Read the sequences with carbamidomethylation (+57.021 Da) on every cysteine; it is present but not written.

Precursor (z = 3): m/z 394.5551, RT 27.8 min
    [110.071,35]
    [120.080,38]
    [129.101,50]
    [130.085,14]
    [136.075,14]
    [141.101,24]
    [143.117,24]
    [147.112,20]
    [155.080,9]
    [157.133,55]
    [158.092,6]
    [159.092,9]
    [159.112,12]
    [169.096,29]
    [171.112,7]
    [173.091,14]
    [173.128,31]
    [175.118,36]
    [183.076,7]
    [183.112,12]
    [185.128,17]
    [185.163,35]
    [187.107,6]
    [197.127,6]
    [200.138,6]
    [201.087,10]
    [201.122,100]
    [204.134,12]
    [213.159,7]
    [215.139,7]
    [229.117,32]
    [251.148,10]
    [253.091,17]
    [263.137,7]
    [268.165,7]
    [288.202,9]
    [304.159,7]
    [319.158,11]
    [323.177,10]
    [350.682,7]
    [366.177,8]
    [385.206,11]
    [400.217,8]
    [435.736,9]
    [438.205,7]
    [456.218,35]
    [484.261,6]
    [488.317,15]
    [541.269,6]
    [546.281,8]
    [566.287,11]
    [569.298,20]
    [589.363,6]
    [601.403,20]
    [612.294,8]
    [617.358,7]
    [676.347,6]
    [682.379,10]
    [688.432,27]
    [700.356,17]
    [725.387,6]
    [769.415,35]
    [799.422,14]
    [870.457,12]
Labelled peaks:
immonium H 110.07
y1-H2O 129.10
y1-NH3 130.09
y1 147.11
y2-NH3 187.11
a2 201.12
y2 204.13
b2 229.12
y3 319.16
int(IHD) 366.18
y7 2+ 385.21
y4-H2O 438.21
y4 456.22
y5 569.30
y6 682.38
y7 769.42
Rank 1: VEALSLIHDGK [secure]
Chemical formula: C52H88N14O17
Monoisotopic mass: 1180.6452 Da
Mass error: -1.5 ppm
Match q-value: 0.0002
Stretches of unproven order: V1-E2, A3-L4

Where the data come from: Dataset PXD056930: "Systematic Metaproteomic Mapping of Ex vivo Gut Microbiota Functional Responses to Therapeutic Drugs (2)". The study tests how 312 therapeutic compounds affect the metaproteomes of six ex vivo cultured human gut microbiota, looking at functional redundancy and antimicrobial resistance proteins. This deposit holds two label-free runs from the drug-screen plates. Conditions of this sample: organism: human gut metagenome; material: feces (ex vivo cultured gut microbiota). Protease: trypsin. The instrument in this experiment was Orbitrap Exploris 480; ions were fragmented by HCD.